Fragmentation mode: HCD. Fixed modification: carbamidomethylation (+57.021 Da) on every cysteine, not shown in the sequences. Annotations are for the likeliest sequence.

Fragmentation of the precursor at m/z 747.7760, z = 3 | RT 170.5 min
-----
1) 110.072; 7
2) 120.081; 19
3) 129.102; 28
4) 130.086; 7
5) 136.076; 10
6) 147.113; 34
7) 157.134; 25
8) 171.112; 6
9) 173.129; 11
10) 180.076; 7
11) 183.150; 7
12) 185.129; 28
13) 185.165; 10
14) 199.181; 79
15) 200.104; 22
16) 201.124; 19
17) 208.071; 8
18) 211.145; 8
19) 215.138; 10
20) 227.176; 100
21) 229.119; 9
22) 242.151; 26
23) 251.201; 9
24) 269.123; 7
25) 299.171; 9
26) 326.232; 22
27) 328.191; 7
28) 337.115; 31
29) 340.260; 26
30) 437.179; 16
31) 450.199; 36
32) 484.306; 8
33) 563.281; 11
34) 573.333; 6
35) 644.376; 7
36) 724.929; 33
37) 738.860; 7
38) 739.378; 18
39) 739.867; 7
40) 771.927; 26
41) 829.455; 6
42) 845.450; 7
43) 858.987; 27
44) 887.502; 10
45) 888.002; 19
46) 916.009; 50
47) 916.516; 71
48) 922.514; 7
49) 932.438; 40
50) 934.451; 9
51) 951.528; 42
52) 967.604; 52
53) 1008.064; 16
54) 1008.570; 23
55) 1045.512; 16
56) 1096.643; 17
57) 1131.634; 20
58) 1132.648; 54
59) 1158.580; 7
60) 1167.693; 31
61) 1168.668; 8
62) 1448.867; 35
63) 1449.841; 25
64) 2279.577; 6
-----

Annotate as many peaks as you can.
y1 +K (147.113); y5 (644.376); y8 +PLI (967.604); y8^2 (484.306); y9 +E (1096.643); y10 +A (1167.693); y13 +PAL (1448.867); y13^2 (724.929); y16^2 +PGN (858.987); y17^2 +G (887.502); y18^2 +G (916.009); y19^2 +A (951.528); y20^2 +I (1008.064); b2 +IL (227.176); b3 +I (340.260); y1-H2O (129.102); y1-NH3 (130.086); a2 (199.181); int IA-CO (157.134); int PL-CO (183.150); int IA (185.129); int PL (211.145); int IQ (242.151); int PGN (269.123); int IAGG (299.171); y17^2 M+1 (888.002); y18^2 M+1 (916.516); y20^2 M+1 (1008.570)

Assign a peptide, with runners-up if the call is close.
ILIAGGPGNPALAEPLIQNVRK
How sure: 0.99

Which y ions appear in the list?
y1, y5, y8, y9, y10, y13, y16, y17, y18, y19 and y20.

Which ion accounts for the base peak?
m/z 227.176 is assigned as b2, that is, the first 2 residues (IL), charge 1+.

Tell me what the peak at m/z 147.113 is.
That's y1 at m/z 147.113, in other words the last residue (K), charge 1+.

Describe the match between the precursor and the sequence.
Error in ppm: +2.5 (calculated m/z 747.7741).